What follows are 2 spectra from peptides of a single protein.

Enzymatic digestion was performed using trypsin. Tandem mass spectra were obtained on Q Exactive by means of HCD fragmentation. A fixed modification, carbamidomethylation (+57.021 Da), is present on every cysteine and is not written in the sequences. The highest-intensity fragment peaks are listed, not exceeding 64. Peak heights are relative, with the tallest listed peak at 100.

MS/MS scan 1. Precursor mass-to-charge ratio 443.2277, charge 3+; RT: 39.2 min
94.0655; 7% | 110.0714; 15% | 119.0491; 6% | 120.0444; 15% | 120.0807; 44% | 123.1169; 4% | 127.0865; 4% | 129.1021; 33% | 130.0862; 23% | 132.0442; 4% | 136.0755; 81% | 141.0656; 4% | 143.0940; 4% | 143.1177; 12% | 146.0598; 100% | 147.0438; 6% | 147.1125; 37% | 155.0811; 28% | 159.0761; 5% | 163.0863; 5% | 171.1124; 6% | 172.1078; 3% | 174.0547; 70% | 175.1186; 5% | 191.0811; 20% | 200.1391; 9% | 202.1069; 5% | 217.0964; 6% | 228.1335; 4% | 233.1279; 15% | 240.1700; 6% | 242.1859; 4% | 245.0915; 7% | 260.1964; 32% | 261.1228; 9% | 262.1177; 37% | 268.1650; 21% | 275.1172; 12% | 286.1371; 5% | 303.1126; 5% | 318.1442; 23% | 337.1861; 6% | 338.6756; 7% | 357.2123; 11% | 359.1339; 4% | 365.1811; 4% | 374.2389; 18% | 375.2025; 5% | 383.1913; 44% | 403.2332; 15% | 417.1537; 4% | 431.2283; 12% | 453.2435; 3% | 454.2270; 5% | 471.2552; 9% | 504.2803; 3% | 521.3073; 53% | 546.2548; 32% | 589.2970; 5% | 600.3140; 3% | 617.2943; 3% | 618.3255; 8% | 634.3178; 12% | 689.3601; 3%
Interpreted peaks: 147.11 -> y1 +K; 260.20 -> y2 +L; 374.24 -> y3 +N; 521.31 -> y4 +F; 261.12 -> b2 +YP; 318.14 -> b3 +G; 431.23 -> b4 +L; 546.25 -> b5 +D; 617.29 -> b6 +A; 129.10 -> y1-H2O; 130.09 -> y1-NH3; 242.19 -> y2-H2O; 357.21 -> y3-NH3; 504.28 -> y4-NH3; 233.13 -> a2; 403.23 -> a4; 589.30 -> a6; 268.17 -> int. PGL; 286.14 -> int. GLD; 375.20 -> int. FNL; 383.19 -> int. PGLD; 454.23 -> int. PGLDA; 120.08 -> F immonium; 136.08 -> Y immonium
Rank 1: YPGLDAW[Trp->Kynurenin]FNLK (90%)

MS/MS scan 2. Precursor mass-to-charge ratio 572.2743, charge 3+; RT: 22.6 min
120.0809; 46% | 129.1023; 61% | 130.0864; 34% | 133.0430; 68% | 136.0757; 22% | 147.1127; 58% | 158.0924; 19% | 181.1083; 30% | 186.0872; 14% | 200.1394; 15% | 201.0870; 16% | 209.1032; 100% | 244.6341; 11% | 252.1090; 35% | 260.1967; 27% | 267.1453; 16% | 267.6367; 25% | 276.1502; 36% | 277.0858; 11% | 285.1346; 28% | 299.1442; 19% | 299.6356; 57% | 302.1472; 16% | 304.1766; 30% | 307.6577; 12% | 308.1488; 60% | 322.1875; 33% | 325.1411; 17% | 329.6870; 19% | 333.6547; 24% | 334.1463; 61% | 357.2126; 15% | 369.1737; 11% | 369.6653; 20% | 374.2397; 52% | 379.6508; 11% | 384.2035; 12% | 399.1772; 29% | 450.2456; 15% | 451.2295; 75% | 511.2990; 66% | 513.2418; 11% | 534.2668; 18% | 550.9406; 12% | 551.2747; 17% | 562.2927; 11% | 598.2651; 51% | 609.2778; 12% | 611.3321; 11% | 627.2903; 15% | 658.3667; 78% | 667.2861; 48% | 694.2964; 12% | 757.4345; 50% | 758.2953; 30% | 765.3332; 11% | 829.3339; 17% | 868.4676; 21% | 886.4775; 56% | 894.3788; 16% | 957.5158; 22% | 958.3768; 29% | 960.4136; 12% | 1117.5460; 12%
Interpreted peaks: 147.11 -> y1 +K; 260.20 -> y2 +L; 374.24 -> y3 +N; 511.30 -> y4 +H; 658.37 -> y5 +F; 329.69 -> y5^2; 757.43 -> y6 +V; 886.48 -> y7 +E; 957.52 -> y8 +A; 1117.55 -> y9 +C; 209.10 -> b2 +HA; 322.19 -> b3 +L; 451.23 -> b4 +Q[Deamidated]; 598.27 -> b5 +M[Oxidation]; 299.64 -> b5^2; 758.30 -> b6 +C; 379.65 -> b6^2; 829.33 -> b7 +A; 958.38 -> b8 +E; 129.10 -> y1-H2O; 130.09 -> y1-NH3; 357.21 -> y3-NH3; 868.47 -> y7-H2O; 304.18 -> b3-H2O; 534.27 -> b5-CH4SO; 694.30 -> b6-CH4SO; 765.33 -> b7-CH4SO; 894.38 -> b8-CH4SO; 181.11 -> a2; 550.94 -> parent-CH4SO^3; 201.09 -> int. AE; 252.11 -> int. HN; 277.09 -> int. Q[Deamidated]M[Oxidation]; 285.13 -> int. FH; 384.20 -> int. VFH; 399.18 -> int. FHN; 513.24 -> int. EVFH; 120.08 -> F immonium; 133.04 -> C(cam) immonium; 551.27 -> parent-CH4SO^3 iso1
Rank 1: HALQ[Deamidated]M[Oxidation]CAEVFHNLK (99%)

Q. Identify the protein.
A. Enolase (eno, A3DBQ5, Acetivibrio thermocellus).

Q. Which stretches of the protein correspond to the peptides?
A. HALQMCAEVFHNLK (180-193), YPGLDAWFNLK (421-431).

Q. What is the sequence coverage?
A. Residues covered: 25; residues in the protein: 433; coverage: 6%.